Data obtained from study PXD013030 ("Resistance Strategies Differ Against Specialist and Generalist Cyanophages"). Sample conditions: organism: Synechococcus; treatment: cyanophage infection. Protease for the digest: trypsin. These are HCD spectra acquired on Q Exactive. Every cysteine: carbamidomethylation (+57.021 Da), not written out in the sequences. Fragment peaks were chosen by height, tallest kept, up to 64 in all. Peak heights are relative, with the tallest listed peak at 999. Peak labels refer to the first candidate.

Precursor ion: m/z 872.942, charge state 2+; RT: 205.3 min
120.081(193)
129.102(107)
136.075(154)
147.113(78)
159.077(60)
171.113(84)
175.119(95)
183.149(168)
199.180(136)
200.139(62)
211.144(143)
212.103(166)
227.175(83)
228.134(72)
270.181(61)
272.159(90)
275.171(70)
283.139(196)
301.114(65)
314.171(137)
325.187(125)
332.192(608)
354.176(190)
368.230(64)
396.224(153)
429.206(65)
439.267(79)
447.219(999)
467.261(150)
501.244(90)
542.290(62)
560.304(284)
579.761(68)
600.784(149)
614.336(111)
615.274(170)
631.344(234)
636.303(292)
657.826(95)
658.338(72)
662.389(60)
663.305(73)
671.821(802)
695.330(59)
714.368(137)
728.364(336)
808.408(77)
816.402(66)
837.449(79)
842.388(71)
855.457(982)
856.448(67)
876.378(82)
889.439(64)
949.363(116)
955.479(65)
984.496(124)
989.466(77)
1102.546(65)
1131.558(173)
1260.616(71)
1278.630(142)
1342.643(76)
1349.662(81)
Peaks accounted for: 671.821 b14++, 728.364 b15++, 636.303 b13++, 283.139 int PNA, 120.081 F immonium, 354.176 int PNAA, 1131.558 y12, 183.149 a2, 396.224 b4, 467.261 b5, 600.784 b12++, 211.144 b2, 1278.630 y13, 325.187 b3, 984.496 y11, 614.336 b6, 272.159 y3-H2O, 501.244 int PNAAF, 1349.662 y14, 439.267 a5, 1342.643 b14, 663.305 b14-NH3++, 1260.616 y13-H2O, 816.402 y17++, 368.230 a4, 159.077 y2-H2O
Peptide: LPNAAFFGGMGHAALLGT, probability 0.99
Calculated mass: 1743.8767 Da
Intensity explained: 41%
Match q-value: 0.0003
Cleavage: one end was not made by the enzyme
Order not fixed by the main ion series: G8-H12, L16-T18